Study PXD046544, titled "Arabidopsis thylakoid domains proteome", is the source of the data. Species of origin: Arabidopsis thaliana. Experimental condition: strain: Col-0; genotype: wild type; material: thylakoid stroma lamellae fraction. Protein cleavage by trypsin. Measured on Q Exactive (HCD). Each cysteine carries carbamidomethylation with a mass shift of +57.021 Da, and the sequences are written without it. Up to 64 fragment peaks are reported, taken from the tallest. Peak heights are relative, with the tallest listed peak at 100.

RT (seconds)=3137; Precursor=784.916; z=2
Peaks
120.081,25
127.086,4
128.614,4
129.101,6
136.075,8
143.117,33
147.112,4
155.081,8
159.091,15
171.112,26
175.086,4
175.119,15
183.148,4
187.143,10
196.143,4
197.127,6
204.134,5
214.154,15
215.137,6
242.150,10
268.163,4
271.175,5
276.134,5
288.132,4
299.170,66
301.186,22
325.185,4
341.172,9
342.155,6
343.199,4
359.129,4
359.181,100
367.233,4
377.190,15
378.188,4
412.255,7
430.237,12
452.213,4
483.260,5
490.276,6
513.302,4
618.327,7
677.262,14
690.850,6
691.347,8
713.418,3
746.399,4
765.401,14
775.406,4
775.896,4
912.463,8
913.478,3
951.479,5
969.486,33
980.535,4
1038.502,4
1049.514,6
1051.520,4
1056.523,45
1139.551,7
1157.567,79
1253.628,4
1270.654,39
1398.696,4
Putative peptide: GIQITSGFFQIW[Oxidation]R - good, 90%
Modifications: oxidation on W12
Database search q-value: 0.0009
Measured neutral mass: 1567.817 Da
Residues the ladder does not order: G1-I2
Peak identities: y1 = 175.119, y2 = 377.190, y3 = 490.276, y4 = 618.327, y5 = 765.401, y6 = 912.463, y7 = 969.486, y8 = 1056.523, y9 = 1157.567, y10 = 1270.654, y11 = 1398.696, b2 = 171.112, b3 = 299.170, b4 = 412.255, b5 = 513.302, b9 = 951.479, y2-H2O = 359.181, y8-H2O = 1038.502, y9-H2O = 1139.551, y10-NH3 = 1253.628, y11-H2O^2 = 690.850, y11-NH3^2 = 691.347, a2 = 143.117, a3 = 271.175, precursor-H2O^2 = 775.896, int(IT-CO) = 187.143, int(IT-H2O) = 197.127, int(IQ-CO) = 214.154, int(IT) = 215.137, int(IQ) = 242.150, int(FQ) = 276.134, int(QIT-H2O) = 325.185, int(QIT) = 343.199, imm F = 120.081, imm W = 159.091